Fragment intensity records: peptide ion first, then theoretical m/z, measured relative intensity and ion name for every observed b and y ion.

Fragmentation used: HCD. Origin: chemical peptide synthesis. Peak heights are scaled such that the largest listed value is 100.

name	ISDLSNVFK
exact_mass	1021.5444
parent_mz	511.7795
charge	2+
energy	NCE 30
[147.113,4] = y1
[201.123,21] = b2
[294.181,10] = y2
[316.150,9] = b3
[393.250,3] = y3
[507.293,4] = y4
[594.325,20] = y5
[707.409,19] = y6
[822.436,54] = y7
[909.468,100] = y8

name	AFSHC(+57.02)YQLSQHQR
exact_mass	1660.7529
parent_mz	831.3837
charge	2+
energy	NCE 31
[175.119,8] = y1
[219.113,5] = b2
[303.178,9] = y2
[440.236,19] = y3
[443.204,19] = b4
[568.295,11] = y4
[603.234,11] = b5
[610.285,17] = y9 2+
[655.327,53] = y5
[678.815,71] = y10 2+
[722.331,50] = y11 2+
[766.298,9] = b6
[768.411,33] = y6
[795.865,8] = y12 2+
[894.356,15] = b7
[896.470,41] = y7
[1007.440,21] = b8
[1059.533,68] = y8
[1219.564,100] = y9

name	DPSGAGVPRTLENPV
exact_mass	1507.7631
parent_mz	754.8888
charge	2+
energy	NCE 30
[213.087,14] = b2
[215.139,100] = y2
[300.119,11] = b3
[329.182,11] = y3
[357.140,6] = b4
[428.178,16] = b5
[485.199,14] = b6
[541.304,15] = y10 2+
[571.309,3] = y5
[584.267,21] = b7
[828.457,4] = y7
[925.510,66] = y8
[1024.579,4] = y9
[1051.553,4] = b11
[1081.600,29] = y10
[1152.637,13] = y11
[1180.596,17] = b12
[1209.659,15] = y12
[1294.639,26] = b13
[1296.691,11] = y13

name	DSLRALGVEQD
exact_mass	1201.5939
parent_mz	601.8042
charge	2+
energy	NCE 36
[134.045,21] = y1
[262.103,24] = y2
[316.150,1] = b3
[357.201,1] = b7 2+
[391.146,3] = y3
[472.251,23] = b4
[543.289,16] = b5
[544.291,2] = y10 2+
[656.373,28] = b6
[713.394,100] = b7
[812.462,89] = b8
[887.458,4] = y8
[941.505,67] = b9
[1000.542,2] = y9
[1069.564,1] = b10

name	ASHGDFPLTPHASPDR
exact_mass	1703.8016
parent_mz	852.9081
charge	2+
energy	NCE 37
[175.119,35] = y1
[296.135,27] = b3
[353.157,9] = b4
[387.199,11] = y3
[468.184,37] = b5
[474.231,18] = y4
[545.268,12] = y5
[615.252,23] = b6
[682.327,4] = y6
[712.305,4] = b7
[773.873,5] = y14 2+
[779.379,67] = y7
[825.389,3] = b8
[880.427,17] = y8
[993.511,12] = y9
[1090.564,100] = y10
[1237.632,38] = y11
[1352.659,11] = y12
[1409.681,30] = y13

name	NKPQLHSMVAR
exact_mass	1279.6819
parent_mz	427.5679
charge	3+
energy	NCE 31
[175.119,16] = y1
[243.145,5] = b2
[246.156,7] = y2
[345.224,13] = y3
[350.682,18] = y6 2+
[359.703,2] = b6 2+
[403.219,2] = b7 2+
[407.224,8] = y7 2+
[468.257,2] = b4
[471.253,7] = y8 2+
[476.265,28] = y4
[519.779,100] = y9 2+
[563.297,85] = y5
[581.341,4] = b5
[583.827,5] = y10 2+
[700.356,58] = y6
[813.440,57] = y7
[941.499,17] = y8
[1038.551,2] = y9

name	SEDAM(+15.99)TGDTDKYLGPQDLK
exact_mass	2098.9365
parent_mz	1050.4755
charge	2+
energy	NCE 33
[147.113,33] = y1
[217.082,9] = b2
[260.197,78] = y2
[332.109,47] = b3
[375.224,28] = y3
[403.146,38] = b4
[550.181,7] = b5
[600.335,33] = y5
[639.340,6] = y11 2+
[651.229,8] = b6
[657.357,100] = y6
[725.365,9] = y13 2+
[770.441,49] = y7
[775.888,18] = y14 2+
[849.406,10] = y15 2+
[884.925,24] = y16 2+
[933.504,33] = y8
[942.438,18] = y17 2+
[1061.599,26] = y9
[1176.626,9] = y10
[1277.674,22] = y11
[1443.594,9] = b13
[1449.722,22] = y13
[1550.770,20] = y14

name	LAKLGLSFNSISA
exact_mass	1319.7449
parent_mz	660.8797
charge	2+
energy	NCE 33
[177.087,100] = y2
[185.128,16] = b2
[290.171,5] = y3
[313.223,8] = b3
[426.307,18] = b4
[472.782,9] = b9 2+
[483.329,14] = b5
[516.298,22] = b10 2+
[596.413,23] = b6
[616.356,5] = b12 2+
[683.445,16] = b7
[830.513,16] = b8
[944.556,15] = b9
[1031.588,45] = b10
[1136.631,6] = y11
[1144.672,11] = b11
[1207.668,2] = y12

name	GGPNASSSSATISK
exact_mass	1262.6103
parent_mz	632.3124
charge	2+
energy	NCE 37
[115.050,3] = b2
[147.113,16] = y1
[212.103,100] = b3
[234.145,68] = y2
[326.146,12] = b4
[347.229,29] = y3
[397.183,21] = b5
[448.277,31] = y4
[484.215,5] = b6
[519.314,14] = y5
[575.291,18] = y12 2+
[606.346,19] = y6
[693.378,28] = y7
[780.410,61] = y8
[867.442,100] = y9
[938.479,43] = y10
[1052.522,28] = y11

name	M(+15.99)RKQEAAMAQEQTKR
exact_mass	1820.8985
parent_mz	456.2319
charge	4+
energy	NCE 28
[175.119,15] = y1
[202.634,4] = y3 2+
[266.664,12] = y4 2+
[280.652,17] = b4 2+
[303.214,10] = y2
[304.144,4] = b2
[331.185,21] = y5 2+
[345.174,27] = b5 2+
[378.529,4] = y10 3+
[380.692,40] = b6 2+
[387.855,6] = b10 3+
[395.214,10] = y6 2+
[404.262,60] = y3
[416.211,38] = b7 2+
[430.733,54] = y7 2+
[430.869,4] = b11 3+
[432.239,21] = b3
[464.230,4] = y12 3+
[481.731,44] = b8 2+
[496.253,67] = y8 2+
[507.238,6] = b13 3+
[517.250,56] = b9 2+
[531.772,100] = y9 2+
[532.320,35] = y4
[558.962,4] = y14 3+
[560.297,4] = b4
[567.290,67] = y10 2+
[581.279,42] = b10 2+
[631.812,25] = y11 2+
[645.800,19] = b11 2+
[661.363,50] = y5
[760.377,4] = b6
[789.421,10] = y6
[860.458,10] = y7